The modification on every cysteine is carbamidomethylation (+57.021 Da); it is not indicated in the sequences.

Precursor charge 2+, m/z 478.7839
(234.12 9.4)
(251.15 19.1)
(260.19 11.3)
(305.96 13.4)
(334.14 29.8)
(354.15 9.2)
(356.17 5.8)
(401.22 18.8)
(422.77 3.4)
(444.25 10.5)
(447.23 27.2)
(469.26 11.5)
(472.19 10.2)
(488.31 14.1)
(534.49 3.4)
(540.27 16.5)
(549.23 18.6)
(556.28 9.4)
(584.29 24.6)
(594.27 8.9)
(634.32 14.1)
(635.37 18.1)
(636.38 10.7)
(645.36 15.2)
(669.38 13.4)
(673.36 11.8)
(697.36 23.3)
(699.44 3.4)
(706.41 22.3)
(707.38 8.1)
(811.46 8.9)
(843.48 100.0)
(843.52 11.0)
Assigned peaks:
| m/z | ion |
|---|---|
| 843.48 | y7 |
| 447.23 | int. AFDL |
| 584.29 | b5 |
| 697.36 | b6 |
| 706.41 | y6 |
| 251.15 | b2 |
| 635.37 | y5 |
| 488.31 | y4 |
| 469.26 | b4 |
| 556.28 | a5 |
| 356.17 | int. HAF |
Matches:
  LHAFDLLK	very high
Mods: none
Elemental formula: C46H73N11O11
Calculated mass: 955.5491 Da
Mass error: +4.3 ppm
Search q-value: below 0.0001
Protein match: beta-N-acetylhexosaminidase (BruAb1_0891, Q57DM8)
Protein positions: 110-117
Organism: Brucella abortus
Precursor neutral mass: 955.553 Da
Residues whose order the peaks leave open: L7-K8

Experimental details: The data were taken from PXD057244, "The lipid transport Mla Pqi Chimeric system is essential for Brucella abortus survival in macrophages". Source organism: Brucella abortus. Conditions of this sample: material: cell lysate; extract: Strep-tag affinity pull-down of MpcA (MagStrep XT beads). Protein cleavage by trypsin. Spectra were acquired on timsTOF Pro.